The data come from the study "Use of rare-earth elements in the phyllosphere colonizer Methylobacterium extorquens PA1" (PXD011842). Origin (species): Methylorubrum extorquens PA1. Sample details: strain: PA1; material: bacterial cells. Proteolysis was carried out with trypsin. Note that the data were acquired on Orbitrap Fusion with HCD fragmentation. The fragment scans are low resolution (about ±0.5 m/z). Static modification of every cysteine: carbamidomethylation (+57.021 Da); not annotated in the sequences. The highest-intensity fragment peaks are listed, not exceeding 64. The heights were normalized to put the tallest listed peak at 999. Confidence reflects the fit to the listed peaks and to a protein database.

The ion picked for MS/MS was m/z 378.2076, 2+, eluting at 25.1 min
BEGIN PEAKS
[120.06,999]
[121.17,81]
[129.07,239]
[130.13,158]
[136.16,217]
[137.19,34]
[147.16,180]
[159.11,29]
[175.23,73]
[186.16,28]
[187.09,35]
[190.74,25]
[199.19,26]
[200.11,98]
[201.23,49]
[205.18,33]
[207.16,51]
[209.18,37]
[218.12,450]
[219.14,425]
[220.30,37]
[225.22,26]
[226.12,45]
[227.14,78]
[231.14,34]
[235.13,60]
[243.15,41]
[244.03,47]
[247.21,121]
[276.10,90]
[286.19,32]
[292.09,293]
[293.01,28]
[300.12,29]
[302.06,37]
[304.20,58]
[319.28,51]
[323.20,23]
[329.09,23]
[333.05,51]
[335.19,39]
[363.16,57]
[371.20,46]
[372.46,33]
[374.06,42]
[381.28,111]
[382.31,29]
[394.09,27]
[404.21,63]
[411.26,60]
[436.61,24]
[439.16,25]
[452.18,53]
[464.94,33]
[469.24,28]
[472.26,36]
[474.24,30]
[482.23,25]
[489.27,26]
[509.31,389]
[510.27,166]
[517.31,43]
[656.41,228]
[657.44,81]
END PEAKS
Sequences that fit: {"VFGAYAK": 0.99}
Precursor mass error: -1.0 ppm; Bond coverage: 6 of 6; Observed mass: 754.401 Da; Stretches of unproven order: none
What each peak is:
BEGIN PEAKS
[120.06,999] [imm F]
[121.17,81] [?]
[129.07,239] [y1-H2O]
[130.13,158] [?]
[136.16,217] [imm Y]
[137.19,34] [?]
[147.16,180] [y1]
[159.11,29] [?]
[175.23,73] [?]
[186.16,28] [?]
[187.09,35] [?]
[190.74,25] [?]
[199.19,26] [?]
[200.11,98] [y2-H2O]
[201.23,49] [?]
[205.18,33] [?]
[207.16,51] [?]
[209.18,37] [?]
[218.12,450] [y2]
[219.14,425] [?]
[220.30,37] [?]
[225.22,26] [?]
[226.12,45] [?]
[227.14,78] [?]
[231.14,34] [?]
[235.13,60] [?]
[243.15,41] [?]
[244.03,47] [?]
[247.21,121] [b2]
[276.10,90] [a3]
[286.19,32] [b3-H2O]
[292.09,293] [?]
[293.01,28] [?]
[300.12,29] [?]
[302.06,37] [?]
[304.20,58] [b3]
[319.28,51] [?]
[323.20,23] [?]
[329.09,23] [?]
[333.05,51] [?]
[335.19,39] [?]
[363.16,57] [?]
[371.20,46] [?]
[372.46,33] [?]
[374.06,42] [?]
[381.28,111] [y3]
[382.31,29] [y3 isotope]
[394.09,27] [?]
[404.21,63] [?]
[411.26,60] [?]
[436.61,24] [?]
[439.16,25] [?]
[452.18,53] [?]
[464.94,33] [?]
[469.24,28] [?]
[472.26,36] [?]
[474.24,30] [?]
[482.23,25] [?]
[489.27,26] [?]
[509.31,389] [y5]
[510.27,166] [y5 isotope]
[517.31,43] [?]
[656.41,228] [y6]
[657.44,81] [y6 isotope]
END PEAKS